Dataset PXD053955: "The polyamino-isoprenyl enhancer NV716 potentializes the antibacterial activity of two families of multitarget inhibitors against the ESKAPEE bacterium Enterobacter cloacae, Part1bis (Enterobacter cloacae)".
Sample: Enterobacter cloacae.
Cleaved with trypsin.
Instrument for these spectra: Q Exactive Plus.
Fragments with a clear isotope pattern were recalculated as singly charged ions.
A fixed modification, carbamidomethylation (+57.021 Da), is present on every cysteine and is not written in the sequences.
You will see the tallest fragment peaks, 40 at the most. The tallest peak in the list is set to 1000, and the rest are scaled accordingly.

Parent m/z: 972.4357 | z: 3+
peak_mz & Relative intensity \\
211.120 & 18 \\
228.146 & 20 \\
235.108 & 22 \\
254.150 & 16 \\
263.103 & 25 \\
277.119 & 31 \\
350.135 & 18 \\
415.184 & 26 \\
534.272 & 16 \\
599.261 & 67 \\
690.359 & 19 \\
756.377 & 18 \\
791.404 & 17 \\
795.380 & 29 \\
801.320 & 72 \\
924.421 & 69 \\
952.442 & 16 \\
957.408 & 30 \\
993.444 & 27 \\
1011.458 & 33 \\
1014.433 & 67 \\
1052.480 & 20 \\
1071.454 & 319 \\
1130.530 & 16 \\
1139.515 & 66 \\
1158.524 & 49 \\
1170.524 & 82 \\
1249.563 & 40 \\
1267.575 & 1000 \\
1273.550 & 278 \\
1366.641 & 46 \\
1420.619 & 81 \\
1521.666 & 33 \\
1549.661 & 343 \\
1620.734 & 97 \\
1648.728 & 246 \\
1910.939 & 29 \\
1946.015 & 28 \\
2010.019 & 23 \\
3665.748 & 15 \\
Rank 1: ARPYSGYESFDFEVPVGGGVSDCYTR, 0.99
Elemental formula: C129H183N33O43S; Explained intensity: 92%; Protein match: NADH-quinone oxidoreductase subunit C/D (nuoC, A0A7H8UET6); Organism: Enterobacter cloacae; Measured neutral mass: 2914.285 Da
Peaks accounted for:
211.120  b2-NH3
228.146  b2
235.108  int SF
254.150  int PVG
263.103  int FD
277.119  int FE
350.135  int GYE
599.261  y4
795.380  b7
801.320  y6
924.421  b8
957.408  y8
993.444  b9-H2O
1011.458  b9
1014.433  y9
1071.454  y10
1130.530  a10
1158.524  b10
1170.524  y11
1249.563  y12-H2O
1267.575  y12
1273.550  b11
1366.641  y13
1420.619  b12
1521.666  a13
1549.661  b13
1620.734  a14
1648.728  b14